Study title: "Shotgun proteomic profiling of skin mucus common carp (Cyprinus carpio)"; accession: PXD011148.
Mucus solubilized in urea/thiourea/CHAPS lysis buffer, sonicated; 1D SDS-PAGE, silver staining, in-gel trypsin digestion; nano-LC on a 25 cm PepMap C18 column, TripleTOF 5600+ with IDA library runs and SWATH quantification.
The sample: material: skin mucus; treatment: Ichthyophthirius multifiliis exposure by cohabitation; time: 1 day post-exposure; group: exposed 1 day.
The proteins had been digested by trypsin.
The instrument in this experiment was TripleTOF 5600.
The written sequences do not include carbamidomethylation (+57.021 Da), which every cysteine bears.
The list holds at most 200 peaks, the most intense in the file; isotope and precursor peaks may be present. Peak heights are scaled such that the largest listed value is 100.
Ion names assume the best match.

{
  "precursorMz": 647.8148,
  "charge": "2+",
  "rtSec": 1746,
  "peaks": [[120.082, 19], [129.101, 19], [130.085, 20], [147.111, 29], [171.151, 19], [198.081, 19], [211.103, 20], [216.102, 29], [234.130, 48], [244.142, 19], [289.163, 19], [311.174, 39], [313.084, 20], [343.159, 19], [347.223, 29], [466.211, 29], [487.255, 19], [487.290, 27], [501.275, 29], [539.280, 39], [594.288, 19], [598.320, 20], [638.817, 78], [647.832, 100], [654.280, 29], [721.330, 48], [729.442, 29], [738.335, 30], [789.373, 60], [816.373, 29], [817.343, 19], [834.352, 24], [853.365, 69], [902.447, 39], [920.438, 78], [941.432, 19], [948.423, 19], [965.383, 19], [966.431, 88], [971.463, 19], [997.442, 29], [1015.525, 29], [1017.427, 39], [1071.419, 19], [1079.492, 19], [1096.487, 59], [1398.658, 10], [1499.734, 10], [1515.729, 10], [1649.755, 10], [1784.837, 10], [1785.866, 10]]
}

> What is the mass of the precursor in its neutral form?
A neutral mass of 1293.615 Da follows from (m/z − 1.00728) × 2.

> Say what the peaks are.
y1 +K (147.111) | y3 +SI (347.223) | y6 +EDM(ox) (738.335) | y7 +D (853.365) | y8 +I (966.431) | b2 +QS (216.102) | y1-H2O (129.101) | y1-NH3 (130.085) | y8-CH4SO (902.447) | y8-H2O (948.423) | y9-CH4SO (1015.525) | b3-H2O (311.174) | b5-H2O (539.280) | b9-H2O (1017.427) | parent-H2O²⁺ (638.817)

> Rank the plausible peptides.
QSLIDEDM(ox)SIK (99%)

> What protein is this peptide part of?
Desmoplakin a (A0A8C1Q8E9), residues 2151 to 2161; it is shared, with other genes numbering 6.